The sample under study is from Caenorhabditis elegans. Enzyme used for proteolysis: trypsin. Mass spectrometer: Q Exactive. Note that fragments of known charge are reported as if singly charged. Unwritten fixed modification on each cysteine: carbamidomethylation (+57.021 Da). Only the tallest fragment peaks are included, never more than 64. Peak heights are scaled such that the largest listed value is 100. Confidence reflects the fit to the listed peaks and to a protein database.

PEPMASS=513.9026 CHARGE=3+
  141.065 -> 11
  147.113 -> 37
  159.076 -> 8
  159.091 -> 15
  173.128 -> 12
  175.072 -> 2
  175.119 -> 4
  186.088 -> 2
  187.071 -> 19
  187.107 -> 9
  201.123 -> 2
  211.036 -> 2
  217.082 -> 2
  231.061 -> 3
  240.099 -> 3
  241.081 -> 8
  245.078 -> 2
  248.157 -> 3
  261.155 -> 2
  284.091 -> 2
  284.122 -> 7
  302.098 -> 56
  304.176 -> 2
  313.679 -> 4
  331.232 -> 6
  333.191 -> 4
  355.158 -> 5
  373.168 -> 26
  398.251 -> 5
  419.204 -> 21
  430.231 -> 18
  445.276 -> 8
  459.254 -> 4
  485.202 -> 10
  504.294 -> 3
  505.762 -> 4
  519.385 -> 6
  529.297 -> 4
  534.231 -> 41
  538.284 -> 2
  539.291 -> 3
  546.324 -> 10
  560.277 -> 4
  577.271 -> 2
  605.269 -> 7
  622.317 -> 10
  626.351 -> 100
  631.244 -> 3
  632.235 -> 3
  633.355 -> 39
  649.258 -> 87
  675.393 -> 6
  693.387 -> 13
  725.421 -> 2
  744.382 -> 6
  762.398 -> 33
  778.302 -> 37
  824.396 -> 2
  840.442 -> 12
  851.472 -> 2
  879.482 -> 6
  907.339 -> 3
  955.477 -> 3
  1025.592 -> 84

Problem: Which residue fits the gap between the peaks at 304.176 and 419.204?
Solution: Here the gap is 115.028, a match for aspartate (D) with its residue mass of 115.027.

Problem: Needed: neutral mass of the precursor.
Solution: The expression (m/z − 1.00728) × 3 evaluates to 1538.686 Da.

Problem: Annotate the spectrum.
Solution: 147.113 (y1 +K), 331.232 (y3 +AI), 445.276 (y4 +N), 546.324 (y5 +T), 633.355 (y6 +S), 762.398 (y7 +E), 304.176 (b2 +RF), 419.204 (b3 +D), 534.231 (b4 +D), 649.258 (b5 +N[Deamidated]), 778.302 (b6 +E), 907.339 (b7 +E), 529.297 (y5-NH3), 744.382 (y7-H2O), 631.244 (b5-H2O), 632.235 (b5-NH3)

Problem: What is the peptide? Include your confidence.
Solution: RFDDN[Deamidated]EESTNAIK
Posterior probability: 99%

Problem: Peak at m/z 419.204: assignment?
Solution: The signal at m/z 419.204 is annotated b3: the first 3 residues (RFD), charge 1+.

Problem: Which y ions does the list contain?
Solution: y1, y3, y4, y5, y6 and y7.